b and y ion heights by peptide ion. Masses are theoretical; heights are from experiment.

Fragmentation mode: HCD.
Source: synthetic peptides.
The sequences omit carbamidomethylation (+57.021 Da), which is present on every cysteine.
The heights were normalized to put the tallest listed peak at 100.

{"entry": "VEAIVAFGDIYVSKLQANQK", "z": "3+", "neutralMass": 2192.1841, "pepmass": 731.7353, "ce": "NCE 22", "mz": [229.118, 300.155, 413.239, 512.308, 583.345, 588.310, 646.372, 701.394, 703.886, 730.413, 732.396, 805.930, 841.449, 890.983, 916.521, 947.525, 983.044, 1047.565, 1178.653], "intensity": [49, 45, 35, 15, 9, 1, 2, 1, 7, 4, 92, 40, 81, 100, 1, 22, 61, 6, 1], "ion": ["b2", "b3", "b4", "b5", "b6", "y5", "y11++", "y6", "y12++", "b7", "y13++", "y14++", "y15++", "y16++", "y8", "y17++", "y18++", "y19++", "y10"]}

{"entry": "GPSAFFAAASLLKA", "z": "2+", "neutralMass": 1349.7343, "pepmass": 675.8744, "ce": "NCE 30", "mz": [155.081, 218.150, 242.114, 313.151, 331.234, 444.318, 460.219, 531.350, 602.387, 607.287, 647.364, 673.424, 678.325, 744.461, 749.362, 891.530, 907.431, 1038.598, 1109.635, 1196.667], "intensity": [30, 49, 46, 30, 20, 11, 22, 20, 19, 8, 9, 41, 6, 62, 6, 100, 7, 84, 24, 33], "ion": ["b2", "y2", "b3", "b4", "y3", "y4", "b5", "y5", "y6", "b6", "y13++", "y7", "b7", "y8", "b8", "y9", "b10", "y10", "y11", "y12"]}

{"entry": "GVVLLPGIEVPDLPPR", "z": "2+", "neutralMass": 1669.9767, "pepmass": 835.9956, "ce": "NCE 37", "mz": [157.097, 175.119, 256.166, 272.172, 369.224, 369.250, 482.309, 595.332, 597.336, 694.388, 793.457, 922.499, 1035.583, 1092.605, 1189.658, 1302.742, 1415.826], "intensity": [9, 6, 71, 2, 13, 16, 70, 2, 1, 19, 15, 8, 2, 8, 100, 6, 2], "ion": ["b2", "y1", "b3", "y2", "y3", "b4", "y4", "y11++", "y5", "y6", "y7", "y8", "y9", "y10", "y11", "y12", "y13"]}

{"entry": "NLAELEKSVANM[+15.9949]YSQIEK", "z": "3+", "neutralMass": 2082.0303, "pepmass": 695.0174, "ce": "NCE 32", "mz": [147.113, 228.134, 276.155, 299.171, 389.239, 428.214, 517.298, 604.330, 767.393, 771.877, 828.419, 885.468, 892.940, 914.429, 928.459, 1028.472, 1099.509, 1198.577, 1285.609], "intensity": [28, 100, 21, 42, 12, 13, 12, 31, 25, 24, 22, 5, 21, 14, 66, 18, 29, 7, 27], "ion": ["y1", "b2", "y2", "b3", "y3", "b4", "y4", "y5", "y6", "y13++", "y14++", "b8", "y15++", "y7", "y16++", "y8", "y9", "y10", "y11"]}

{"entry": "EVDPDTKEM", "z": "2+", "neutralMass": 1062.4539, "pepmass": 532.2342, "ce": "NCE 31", "mz": [150.058, 229.118, 279.101, 344.145, 360.665, 407.196, 418.179, 508.244, 623.271, 720.323, 835.350, 934.419], "intensity": [20, 15, 3, 4, 100, 15, 34, 22, 17, 85, 32, 3], "ion": ["y1", "b2", "y2", "b3", "y6++", "y3", "y7++", "y4", "y5", "y6", "y7", "y8"]}

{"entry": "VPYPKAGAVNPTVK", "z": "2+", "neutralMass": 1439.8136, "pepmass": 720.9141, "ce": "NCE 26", "mz": [147.113, 197.128, 246.181, 347.229, 360.192, 444.282, 457.245, 492.795, 499.277, 541.322, 547.803, 558.325, 585.340, 598.327, 622.854, 647.861, 656.377, 657.393, 671.380, 784.435, 785.452, 856.489, 883.504, 984.584, 997.547, 1081.636, 1195.647, 1244.700, 1294.715], "intensity": [16, 38, 11, 2, 31, 19, 4, 9, 4, 100, 4, 7, 5, 16, 57, 8, 7, 5, 68, 3, 18, 22, 6, 7, 16, 52, 3, 15, 5], "ion": ["y1", "b2", "y2", "y3", "b3", "y4", "b4", "y10++", "b10++", "y11++", "b11++", "y5", "b5", "b12++", "y12++", "b13++", "b6", "y6", "y13++", "b8", "y8", "y9", "b9", "y10", "b10", "y11", "b12", "y12", "b13"]}

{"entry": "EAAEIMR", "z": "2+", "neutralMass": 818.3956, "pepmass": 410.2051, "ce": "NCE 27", "mz": [175.119, 201.087, 272.124, 306.159, 310.165, 419.243, 548.286, 619.323, 690.360], "intensity": [26, 47, 3, 57, 6, 100, 61, 65, 8], "ion": ["y1", "b2", "b3", "y2", "y5++", "y3", "y4", "y5", "y6"]}

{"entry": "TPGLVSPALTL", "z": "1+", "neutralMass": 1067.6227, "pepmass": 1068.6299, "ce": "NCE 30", "mz": [199.108, 233.150, 256.129, 346.234, 369.213, 468.282, 514.324, 555.314, 601.356, 652.366, 723.404, 836.488, 937.535], "intensity": [9, 6, 66, 7, 77, 63, 100, 40, 40, 6, 20, 21, 15], "ion": ["b2", "y2", "b3", "y3", "b4", "b5", "y5", "b6", "y6", "b7", "b8", "b9", "b10"]}